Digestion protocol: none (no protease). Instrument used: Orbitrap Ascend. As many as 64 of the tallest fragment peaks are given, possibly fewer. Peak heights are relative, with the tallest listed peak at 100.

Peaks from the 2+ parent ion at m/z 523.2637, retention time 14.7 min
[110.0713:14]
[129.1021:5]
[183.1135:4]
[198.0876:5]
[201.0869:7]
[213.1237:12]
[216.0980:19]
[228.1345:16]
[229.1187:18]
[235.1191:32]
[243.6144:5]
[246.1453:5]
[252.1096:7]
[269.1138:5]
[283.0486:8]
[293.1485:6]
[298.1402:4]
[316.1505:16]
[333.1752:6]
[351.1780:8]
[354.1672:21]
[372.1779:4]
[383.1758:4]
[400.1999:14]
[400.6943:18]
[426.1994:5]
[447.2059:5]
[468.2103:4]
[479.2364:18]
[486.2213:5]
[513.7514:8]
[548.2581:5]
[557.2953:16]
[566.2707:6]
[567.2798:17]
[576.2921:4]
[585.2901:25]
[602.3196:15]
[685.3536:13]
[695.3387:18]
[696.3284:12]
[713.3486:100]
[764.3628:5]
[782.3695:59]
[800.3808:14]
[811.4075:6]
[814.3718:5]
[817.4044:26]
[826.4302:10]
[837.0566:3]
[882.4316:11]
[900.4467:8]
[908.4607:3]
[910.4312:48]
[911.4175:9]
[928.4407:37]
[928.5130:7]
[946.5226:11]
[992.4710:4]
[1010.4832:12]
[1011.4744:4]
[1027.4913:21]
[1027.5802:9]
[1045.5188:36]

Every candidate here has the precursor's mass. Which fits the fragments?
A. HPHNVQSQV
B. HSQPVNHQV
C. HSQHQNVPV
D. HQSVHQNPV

Answer: A, HPHNVQSQV. Matches (b and y ions) = 14 for A, 5 for B, 2 for C and 2 for D.

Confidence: 99%
Peak identities: y2 = 246.1453, y3 = 333.1752, y7 = 811.4075, y8 = 908.4607, b2 = 235.1191, b3 = 372.1779, b4 = 486.2213, b4^2 = 243.6144, b5 = 585.2901, b5^2 = 293.1485, b6 = 713.3486, b7 = 800.3808, b7^2 = 400.6943, b8 = 928.4407, y2-H2O = 228.1345, y2-NH3 = 229.1187, y3-NH3 = 316.1505, b3-H2O = 354.1672, b4-H2O = 468.2103, b5-H2O = 567.2798, b6-H2O = 695.3387, b6-NH3 = 696.3284, b7-H2O = 782.3695, b8-H2O = 910.4312, b8-NH3 = 911.4175, a5 = 557.2953, a6 = 685.3536, a8 = 900.4467, p = 1045.5188, internal QS-H2O = 198.0876, internal QS = 216.0980, internal HN = 252.1096, internal HNV = 351.1780, internal HNVQ = 479.2364, internal PHNVQ = 576.2921, imm. H = 110.0713